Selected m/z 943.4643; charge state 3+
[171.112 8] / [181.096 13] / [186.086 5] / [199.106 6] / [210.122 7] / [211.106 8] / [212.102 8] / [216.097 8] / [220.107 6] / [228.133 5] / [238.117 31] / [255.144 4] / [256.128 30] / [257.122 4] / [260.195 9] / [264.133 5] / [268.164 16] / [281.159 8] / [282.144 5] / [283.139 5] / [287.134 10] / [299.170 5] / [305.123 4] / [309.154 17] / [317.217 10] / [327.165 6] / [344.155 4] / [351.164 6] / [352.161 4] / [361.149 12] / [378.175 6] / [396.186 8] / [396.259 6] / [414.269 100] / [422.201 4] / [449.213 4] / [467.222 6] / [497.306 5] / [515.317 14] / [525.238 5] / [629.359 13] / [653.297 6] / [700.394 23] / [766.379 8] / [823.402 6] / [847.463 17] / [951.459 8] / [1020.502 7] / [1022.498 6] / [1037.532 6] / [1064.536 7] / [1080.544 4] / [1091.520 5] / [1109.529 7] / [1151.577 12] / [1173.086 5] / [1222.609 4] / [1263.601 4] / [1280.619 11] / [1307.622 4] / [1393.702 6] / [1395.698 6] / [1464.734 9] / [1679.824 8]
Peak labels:
- 171.112: internal LG
- 181.096: internal PT-H2O
- 186.086: internal GQ
- 199.106: internal PT
- 216.097: internal SQ
- 228.133: a3
- 238.117: b3-H2O
- 256.128: b3
- 257.122: internal AGQ
- 260.195: y2
- 268.164: internal PGL
- 287.134: internal SQA
- 299.170: a4
- 305.123: internal NW(+3.99)
- 309.154: b4-H2O
- 317.217: y3
- 327.165: b4
- 344.155: internal SAGQ
- 396.186: b5-H2O
- 396.259: y4-H2O
- 414.269: y4
- 467.222: b6-H2O
- 497.306: y5-H2O
- 515.317: y5
- 629.359: y6
- 700.394: y7
- 847.463: y8
- 1020.502: y9-NH3
- 1037.532: y9
- 1091.520: b22-H2O^2
- 1151.577: y10
- 1263.601: y11-NH3
- 1280.619: y11
- 1393.702: y12
- 1464.734: y13
- 1679.824: y15
Candidate: GPTASAGQLGATHSQALENW(+3.99)FANTPGLK
Confidence: strong
PTMs: oxidation to kynurenine on W20; Theoretical neutral mass: 2827.3889 Da; Precursor error: -6.3 ppm; Backbone bonds with an ion: 15 of 27; Protein: Transketolase, central region (Fjoh_1475, A5FJW2); Position in protein: 117-144; Protein's organism: Flavobacterium johnsoniae; Observed mass: 2827.371 Da; Order not fixed by the main ion series: G1-T3, S5-H13, S14-Q15, L27-K28

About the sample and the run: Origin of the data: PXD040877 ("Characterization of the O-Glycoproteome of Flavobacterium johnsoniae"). Taxon: Flavobacterium johnsoniae UW101. Conditions of this sample: strain: UW101; material: soluble fraction; extract: SDS-PAGE gel bands, trypsin digest. Proteins were proteolysed with trypsin. The instrument in this experiment was Orbitrap Fusion Lumos.